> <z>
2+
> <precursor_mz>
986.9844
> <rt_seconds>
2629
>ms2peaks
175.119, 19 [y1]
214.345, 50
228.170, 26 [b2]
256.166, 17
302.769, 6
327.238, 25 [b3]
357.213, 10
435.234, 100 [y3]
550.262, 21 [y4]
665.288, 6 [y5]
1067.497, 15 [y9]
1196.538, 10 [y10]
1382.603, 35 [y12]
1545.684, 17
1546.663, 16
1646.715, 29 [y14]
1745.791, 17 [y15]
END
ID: VKVTYGEETTTVDDPYR, 0.99
Molecular formula: C86H133N21O32 | Bond coverage: 9 of 16

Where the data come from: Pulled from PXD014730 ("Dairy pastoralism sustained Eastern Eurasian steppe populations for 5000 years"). The sample: organism: Homo sapiens (ancient); material: dental calculus; extract: demineralized, SP3 protein extraction. Proteins were cut into peptides with trypsin. What were the spectra measured on? Q Exactive.